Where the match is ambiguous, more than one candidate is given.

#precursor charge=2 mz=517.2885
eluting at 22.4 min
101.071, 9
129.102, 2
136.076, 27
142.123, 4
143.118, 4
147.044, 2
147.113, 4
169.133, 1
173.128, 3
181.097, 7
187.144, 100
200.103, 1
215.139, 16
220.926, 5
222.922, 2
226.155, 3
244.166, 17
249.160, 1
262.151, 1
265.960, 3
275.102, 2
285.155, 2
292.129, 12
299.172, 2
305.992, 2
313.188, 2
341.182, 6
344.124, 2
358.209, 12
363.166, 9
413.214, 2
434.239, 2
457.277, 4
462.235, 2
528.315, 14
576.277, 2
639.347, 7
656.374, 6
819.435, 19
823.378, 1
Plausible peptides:
- TIYQAVNPK (confidence 99%)
Mods: none; Calculated monoisotopic mass: 1032.5604 Da; Precursor error: +2.0 ppm; Share of listed intensity explained: 86%; Bond coverage: 7 of 8; Observed mass: 1032.562 Da; Order not shown by the fragments: T1-I2
What each peak is:
101.071, 9 [immonium Q]
129.102, 2 [y_1-H2O]
136.076, 27 [immonium Y]
142.123, 4 [none]
143.118, 4 [none]
147.044, 2 [none]
147.113, 4 [y_1]
169.133, 1 [none]
173.128, 3 [none]
181.097, 7 [none]
187.144, 100 [a_2]
200.103, 1 [internal QA]
215.139, 16 [b_2]
220.926, 5 [none]
222.922, 2 [none]
226.155, 3 [y_2-H2O]
244.166, 17 [y_2]
249.160, 1 [none]
262.151, 1 [none]
265.960, 3 [none]
275.102, 2 [none]
285.155, 2 [internal AVN]
292.129, 12 [internal YQ]
299.172, 2 [internal QAV]
305.992, 2 [none]
313.188, 2 [none]
341.182, 6 [y_3-NH3]
344.124, 2 [none]
358.209, 12 [y_3]
363.166, 9 [internal YQA]
413.214, 2 [internal QAVN]
434.239, 2 [none]
457.277, 4 [y_4]
462.235, 2 [internal YQAV]
528.315, 14 [y_5]
576.277, 2 [none]
639.347, 7 [y_6-NH3]
656.374, 6 [y_6]
819.435, 19 [y_7]
823.378, 1 [none]

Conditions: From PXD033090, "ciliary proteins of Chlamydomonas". The analysed material came from Chlamydomonas reinhardtii. Recorded for this sample: strain: 21gr (CC-1690, mt+); genotype: wild type; material: cilia. Proteolysis was carried out with trypsin. Run on Q Exactive HF, fragmented with HCD.